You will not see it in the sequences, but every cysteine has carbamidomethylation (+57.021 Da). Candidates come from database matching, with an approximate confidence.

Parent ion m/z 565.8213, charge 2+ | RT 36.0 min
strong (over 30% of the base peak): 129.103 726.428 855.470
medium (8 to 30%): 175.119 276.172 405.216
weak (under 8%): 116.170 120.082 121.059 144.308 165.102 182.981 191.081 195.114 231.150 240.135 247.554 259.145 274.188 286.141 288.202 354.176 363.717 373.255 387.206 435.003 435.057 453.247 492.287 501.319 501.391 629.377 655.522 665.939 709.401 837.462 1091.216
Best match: FKEPQQVVR
Confidence: 99%
Other contenders: none in contention
Monoisotopic mass: 1129.6244 Da
Matched intensity: 70%
Order taken from the database: none
Annotation:
726.428,y6
855.470,y7
276.172,b2
405.216,b3
175.119,y1
120.082,Imm-F
629.377,y5
501.319,y4
837.462,y7-H2O
453.247,internal PQQV
259.145,b2-NH3
373.255,y3
274.188,y2
363.717,y6 2+
387.206,b3-H2O
709.401,y6-NH3
354.176,internal PQQ
492.287,y8 2+

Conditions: Species of origin: Homo sapiens. Fragmentation by HCD.